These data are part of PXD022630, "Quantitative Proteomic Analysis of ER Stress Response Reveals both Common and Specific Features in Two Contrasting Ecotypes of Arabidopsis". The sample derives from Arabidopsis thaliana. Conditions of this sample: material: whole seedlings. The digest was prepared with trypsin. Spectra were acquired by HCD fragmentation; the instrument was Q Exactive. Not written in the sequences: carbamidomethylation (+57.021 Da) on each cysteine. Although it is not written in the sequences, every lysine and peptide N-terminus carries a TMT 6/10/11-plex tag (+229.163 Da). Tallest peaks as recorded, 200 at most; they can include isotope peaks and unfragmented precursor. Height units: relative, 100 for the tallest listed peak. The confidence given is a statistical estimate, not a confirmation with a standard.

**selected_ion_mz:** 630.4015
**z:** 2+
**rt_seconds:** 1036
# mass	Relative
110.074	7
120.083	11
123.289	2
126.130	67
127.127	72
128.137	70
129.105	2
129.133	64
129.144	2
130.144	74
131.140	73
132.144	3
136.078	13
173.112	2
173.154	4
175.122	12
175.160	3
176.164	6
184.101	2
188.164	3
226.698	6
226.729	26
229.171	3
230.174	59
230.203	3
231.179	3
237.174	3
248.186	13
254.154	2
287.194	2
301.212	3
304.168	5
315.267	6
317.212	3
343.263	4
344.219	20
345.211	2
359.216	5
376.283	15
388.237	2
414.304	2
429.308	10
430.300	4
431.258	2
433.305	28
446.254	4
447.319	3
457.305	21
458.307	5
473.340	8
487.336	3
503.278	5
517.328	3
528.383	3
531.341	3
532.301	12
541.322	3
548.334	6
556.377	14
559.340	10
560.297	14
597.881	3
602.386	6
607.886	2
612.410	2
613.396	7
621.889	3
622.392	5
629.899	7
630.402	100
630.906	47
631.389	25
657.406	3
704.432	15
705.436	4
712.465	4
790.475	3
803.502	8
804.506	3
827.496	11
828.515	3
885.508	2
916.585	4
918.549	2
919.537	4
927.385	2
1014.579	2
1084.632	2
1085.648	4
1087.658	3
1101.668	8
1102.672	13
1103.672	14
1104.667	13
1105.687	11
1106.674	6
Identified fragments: parent 2+ 630.402; reporter ion 130.144; reporter ion 131.140; reporter ion 127.127; reporter ion 128.137; reporter ion 126.130; reporter ion 129.133; tag ion 230.174; parent 2+ isotope 630.906; y(2) 433.305; b(2) 457.305; b(1) 344.219; y(5) 704.432; y(1) 376.283; b(3) 556.377; b(6) 827.496; a(2) 429.308; y(6) 803.502; b(4) 613.396; y(3) 548.334; b(2) isotope 458.307; y(7) 916.585; y(5) isotope 705.436; b(5) 712.465; a(3) 528.383; reporter ion isotope 132.144; parent-NH3 2+ 621.889; tag ion isotope 231.179; y(6) isotope 804.506; reporter ion 129.144
Leading candidate: NLVGVDGK
ID confidence: high, 99%
Other contenders: none
Modified residues: only the fixed ones | Chemical formula: C50[13C]8H100N12[15N]2O16 | Calculated monoisotopic mass: 1258.7651 Da | Bonds covered: 7 of 7 | Measured neutral mass: 1258.788 Da